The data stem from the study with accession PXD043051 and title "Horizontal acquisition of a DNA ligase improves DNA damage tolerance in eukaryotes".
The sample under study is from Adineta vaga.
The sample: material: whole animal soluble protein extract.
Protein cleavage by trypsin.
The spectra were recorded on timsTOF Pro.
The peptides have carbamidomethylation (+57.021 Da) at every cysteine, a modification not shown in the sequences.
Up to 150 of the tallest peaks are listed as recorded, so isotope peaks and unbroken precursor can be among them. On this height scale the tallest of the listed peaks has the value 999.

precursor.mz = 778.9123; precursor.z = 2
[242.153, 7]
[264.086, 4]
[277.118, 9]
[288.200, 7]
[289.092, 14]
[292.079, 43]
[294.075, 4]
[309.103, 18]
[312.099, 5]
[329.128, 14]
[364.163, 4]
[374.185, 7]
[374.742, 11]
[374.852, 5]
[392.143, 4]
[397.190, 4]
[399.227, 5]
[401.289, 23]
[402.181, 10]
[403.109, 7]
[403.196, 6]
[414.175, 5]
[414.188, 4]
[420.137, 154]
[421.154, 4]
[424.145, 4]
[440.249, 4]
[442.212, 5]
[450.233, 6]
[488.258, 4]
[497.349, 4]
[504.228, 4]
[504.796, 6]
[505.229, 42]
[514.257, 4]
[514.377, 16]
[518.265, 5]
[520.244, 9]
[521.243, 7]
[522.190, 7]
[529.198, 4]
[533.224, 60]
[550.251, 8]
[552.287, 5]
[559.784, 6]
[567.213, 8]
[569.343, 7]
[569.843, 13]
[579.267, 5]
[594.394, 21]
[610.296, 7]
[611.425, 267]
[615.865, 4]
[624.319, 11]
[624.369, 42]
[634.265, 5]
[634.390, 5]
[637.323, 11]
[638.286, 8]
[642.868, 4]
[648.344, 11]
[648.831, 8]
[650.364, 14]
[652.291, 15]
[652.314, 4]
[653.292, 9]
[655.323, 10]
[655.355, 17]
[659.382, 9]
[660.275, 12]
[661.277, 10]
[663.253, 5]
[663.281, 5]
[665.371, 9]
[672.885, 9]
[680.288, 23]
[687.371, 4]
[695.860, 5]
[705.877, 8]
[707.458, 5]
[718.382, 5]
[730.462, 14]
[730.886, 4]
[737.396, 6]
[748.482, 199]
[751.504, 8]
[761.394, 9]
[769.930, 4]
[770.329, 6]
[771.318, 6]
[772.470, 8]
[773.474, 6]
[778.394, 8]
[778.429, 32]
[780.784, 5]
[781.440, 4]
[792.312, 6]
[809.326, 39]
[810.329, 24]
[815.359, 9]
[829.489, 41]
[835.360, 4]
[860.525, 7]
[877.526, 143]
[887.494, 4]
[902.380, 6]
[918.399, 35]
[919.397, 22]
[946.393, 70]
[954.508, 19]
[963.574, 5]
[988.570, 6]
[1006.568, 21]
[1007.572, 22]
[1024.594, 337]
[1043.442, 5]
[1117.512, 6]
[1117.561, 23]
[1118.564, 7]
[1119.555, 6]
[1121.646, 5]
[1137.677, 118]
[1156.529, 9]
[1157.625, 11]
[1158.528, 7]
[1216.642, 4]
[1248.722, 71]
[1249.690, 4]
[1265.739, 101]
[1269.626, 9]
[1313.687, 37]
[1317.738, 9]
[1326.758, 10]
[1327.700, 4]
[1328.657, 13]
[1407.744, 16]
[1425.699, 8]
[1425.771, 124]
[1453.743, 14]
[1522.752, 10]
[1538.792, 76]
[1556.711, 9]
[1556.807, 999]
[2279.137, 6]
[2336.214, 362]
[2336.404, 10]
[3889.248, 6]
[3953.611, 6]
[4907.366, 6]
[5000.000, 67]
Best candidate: MCQIFEHPLLLR
Confidence in the match: 99%
Modified residues: only the fixed ones
Chemical formula: C70H113N19O17S2
Theoretical neutral mass: 1555.8003 Da
Error: +6.2 ppm
Matched intensity: 69%
Measured neutral mass: 1555.810 Da
Order not fixed by the main ion series: L11-R12
Ion assignments: 264.086 a2, 277.118 internal-FE, 288.200 y2, 292.079 b2, 364.163 internal-EHP, 374.742 y6(2+), 392.143 a3, 401.289 y3, 402.181 internal-CQI, 403.109 b3-NH3, 414.175 internal-FEH, 420.137 b3, 497.349 y4-NH3, 505.229 a4, 514.377 y4, 518.265 internal-QIFE, 533.224 b4, 569.343 y9(2+), 594.394 y5-NH3, 611.425 y5, 624.369 y10-H2O(2+), 652.291 a5, 653.292 a5 isotope, 680.288 b5, 748.482 y6, 792.312 b6-NH3, 809.326 b6, 810.329 b6 isotope, 877.526 y7, 918.399 a7, 919.397 a7 isotope, 946.393 b7, 1007.572 y8-NH3, 1024.594 y8, 1043.442 b8, 1137.677 y9, 1156.529 b9, 1248.722 y10-NH3, 1265.739 y10, 1269.626 b10, 1407.744 y11-H2O, 1425.771 y11, 1556.807 parent